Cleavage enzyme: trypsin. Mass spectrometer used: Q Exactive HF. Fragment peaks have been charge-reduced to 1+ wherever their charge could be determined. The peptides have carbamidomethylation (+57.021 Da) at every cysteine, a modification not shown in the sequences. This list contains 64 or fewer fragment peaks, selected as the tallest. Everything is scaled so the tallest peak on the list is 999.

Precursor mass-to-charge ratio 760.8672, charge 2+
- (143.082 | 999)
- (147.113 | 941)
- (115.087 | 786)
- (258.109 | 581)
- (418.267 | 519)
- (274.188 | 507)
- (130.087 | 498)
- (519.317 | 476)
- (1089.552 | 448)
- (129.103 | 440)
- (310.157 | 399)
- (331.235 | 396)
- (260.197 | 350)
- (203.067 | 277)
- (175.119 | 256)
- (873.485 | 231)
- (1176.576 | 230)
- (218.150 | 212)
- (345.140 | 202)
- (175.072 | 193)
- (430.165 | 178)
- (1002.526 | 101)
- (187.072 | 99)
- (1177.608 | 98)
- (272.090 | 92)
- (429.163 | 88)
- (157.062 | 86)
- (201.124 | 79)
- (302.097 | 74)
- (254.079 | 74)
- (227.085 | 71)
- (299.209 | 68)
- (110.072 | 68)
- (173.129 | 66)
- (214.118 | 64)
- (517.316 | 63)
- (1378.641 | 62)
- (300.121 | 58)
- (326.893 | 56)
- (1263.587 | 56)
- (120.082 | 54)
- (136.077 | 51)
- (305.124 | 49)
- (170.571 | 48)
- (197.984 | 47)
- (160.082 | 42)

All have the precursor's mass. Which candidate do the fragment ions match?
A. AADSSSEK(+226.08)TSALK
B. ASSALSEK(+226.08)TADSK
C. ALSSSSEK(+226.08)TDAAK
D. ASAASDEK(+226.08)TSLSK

A - AADSSSEK(+226.08)TSALK.

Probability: 90%
Labelled peaks: b2 (143.082), y1 (147.113), a2 (115.087), b3 (258.109), y4 (418.267), y1-NH3 (130.087), y5 (519.317), y8 (1089.552), y1-H2O (129.103), y3 (331.235), y2 (260.197), int(DS) (203.067), y6 (873.485), y9 (1176.576), b4 (345.140), int(SS) (175.072), y7 (1002.526), int(AD) (187.072), int(SS-H2O) (157.062), y11 (1378.641)